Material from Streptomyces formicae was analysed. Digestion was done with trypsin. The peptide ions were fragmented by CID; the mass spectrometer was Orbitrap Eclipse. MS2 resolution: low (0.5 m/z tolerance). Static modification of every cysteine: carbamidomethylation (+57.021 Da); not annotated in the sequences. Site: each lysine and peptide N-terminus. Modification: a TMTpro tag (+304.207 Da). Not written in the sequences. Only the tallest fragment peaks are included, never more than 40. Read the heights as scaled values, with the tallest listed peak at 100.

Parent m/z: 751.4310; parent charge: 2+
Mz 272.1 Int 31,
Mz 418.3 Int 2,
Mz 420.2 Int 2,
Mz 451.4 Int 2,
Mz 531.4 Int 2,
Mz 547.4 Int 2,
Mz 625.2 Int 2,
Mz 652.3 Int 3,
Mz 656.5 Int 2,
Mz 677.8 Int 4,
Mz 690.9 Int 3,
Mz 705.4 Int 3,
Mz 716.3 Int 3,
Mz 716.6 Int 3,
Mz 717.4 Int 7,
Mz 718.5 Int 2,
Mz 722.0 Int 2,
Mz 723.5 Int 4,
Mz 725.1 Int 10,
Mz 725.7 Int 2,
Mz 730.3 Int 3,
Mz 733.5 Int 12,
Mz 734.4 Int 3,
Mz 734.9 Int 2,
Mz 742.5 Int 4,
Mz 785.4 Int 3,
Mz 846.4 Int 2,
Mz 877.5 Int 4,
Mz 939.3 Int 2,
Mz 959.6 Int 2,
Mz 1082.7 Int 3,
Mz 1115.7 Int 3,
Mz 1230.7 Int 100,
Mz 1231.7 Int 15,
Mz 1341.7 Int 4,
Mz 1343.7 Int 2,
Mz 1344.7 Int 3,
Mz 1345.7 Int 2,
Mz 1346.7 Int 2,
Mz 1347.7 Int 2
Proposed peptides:
1. LLADELGVDPR: confident, 99%
PTMs: only the fixed ones; Chemical formula: C60[13C]7H113N15[15N]2O21; Precursor mass error: +0.1 ppm; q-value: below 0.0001; Residues whose order the peaks leave open: A3-D4, G7-V8, P10-R11
Peak identities: y2 at 272.1 | y6 at 656.5 | y7 at 785.4 | b1 at 418.3 | b2 at 531.4 | b4 at 717.4 | b6 at 959.6 | b8 at 1115.7 | b9 at 1230.7 | precursor-H2O(2+) at 742.5 | b4+i at 718.5 | b9+i at 1231.7